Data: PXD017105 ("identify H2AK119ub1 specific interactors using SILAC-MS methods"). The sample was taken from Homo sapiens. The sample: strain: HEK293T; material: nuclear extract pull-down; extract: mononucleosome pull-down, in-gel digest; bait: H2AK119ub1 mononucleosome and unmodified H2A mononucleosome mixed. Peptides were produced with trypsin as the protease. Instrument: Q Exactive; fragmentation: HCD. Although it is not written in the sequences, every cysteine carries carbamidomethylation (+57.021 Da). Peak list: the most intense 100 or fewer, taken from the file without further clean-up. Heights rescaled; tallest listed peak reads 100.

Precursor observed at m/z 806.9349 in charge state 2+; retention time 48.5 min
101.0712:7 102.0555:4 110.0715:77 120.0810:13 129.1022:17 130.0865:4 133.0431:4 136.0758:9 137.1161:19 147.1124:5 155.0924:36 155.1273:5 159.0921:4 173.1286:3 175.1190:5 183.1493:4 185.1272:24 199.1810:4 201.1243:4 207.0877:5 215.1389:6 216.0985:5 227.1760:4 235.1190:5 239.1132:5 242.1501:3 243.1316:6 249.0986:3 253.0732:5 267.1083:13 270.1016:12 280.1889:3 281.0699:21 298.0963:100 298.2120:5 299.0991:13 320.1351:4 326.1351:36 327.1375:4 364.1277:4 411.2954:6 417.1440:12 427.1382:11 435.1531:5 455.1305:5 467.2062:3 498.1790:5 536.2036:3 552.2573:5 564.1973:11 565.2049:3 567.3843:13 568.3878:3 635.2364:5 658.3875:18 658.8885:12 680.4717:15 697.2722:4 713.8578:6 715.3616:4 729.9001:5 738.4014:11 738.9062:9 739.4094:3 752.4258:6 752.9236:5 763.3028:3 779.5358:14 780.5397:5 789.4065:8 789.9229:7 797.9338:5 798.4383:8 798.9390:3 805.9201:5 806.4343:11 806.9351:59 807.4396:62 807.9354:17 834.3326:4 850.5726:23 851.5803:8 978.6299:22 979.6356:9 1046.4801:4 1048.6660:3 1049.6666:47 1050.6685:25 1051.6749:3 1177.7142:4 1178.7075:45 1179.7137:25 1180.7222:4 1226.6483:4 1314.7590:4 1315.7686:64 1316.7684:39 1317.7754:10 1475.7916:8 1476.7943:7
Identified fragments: 298.0963 b2+, 110.0715 Imm-H, 1315.7686 y12+, 807.4396 prec++ iso1, 806.9351 prec++, 1049.6666 y10+, 1178.7075 y11+, 1316.7684 y12+ iso1, 1050.6685 y10+ iso1, 1179.7137 y11+ iso1, 185.1272 y1+, 850.5726 y8+, 978.6299 y9+, 658.3875 y12++, 807.9354 prec++ iso2, 680.4717 y6+, 779.5358 y7+, 267.1083 internal-HE, 567.3843 y5+, 299.0991 b2+ iso1, 270.1016 a2+, 658.8885 y12++ iso1, 417.1440 b3-H2O+, 738.4014 y13++, 427.1382 internal-CHE, 564.1973 b4+, 1317.7754 y12+ iso2, 738.9062 y13++ iso1, 979.6356 y9+ iso1, 798.4383 prec-H2O++ iso1, 1475.7916 y13+, 851.5803 y8+ iso1, 1476.7943 y13+ iso1, 101.0712 Imm-Q, 411.2954 y3+, 239.1132 internal-HE-CO, 435.1531 b3+, 635.2364 b5+, 498.1790 internal-CHEA, 797.9338 prec-H2O++, 298.2120 y2+, 552.2573 b10++, 780.5397 y7+ iso1, 729.9001 y13-NH3++, 133.0431 Imm-C(cam), 834.3326 b7+, 1180.7222 y11+ iso2, 199.1810 internal-LL-CO, 102.0555 Imm-E, 1046.4801 b9+, 227.1760 internal-LL, 467.2062 b8++, 1051.6749 y10+ iso2, 249.0986 internal-HE-H2O, 763.3028 b6+, 568.3878 y5+ iso1, 536.2036 a4+, 798.9390 prec-H2O++ iso2, 739.4094 y13++ iso2, 565.2049 b4+ iso1
Plausible peptides:
1) HCHEAQAVLGVLLR(+10) (prob. 99%)
PTMs: a heavy SILAC label on R14 | Error: +0.6 ppm | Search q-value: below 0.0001 | Source protein: Transducin beta-like protein 3 (TBL3, Q12788) | Location: 727-740 | Order not shown by the fragments: none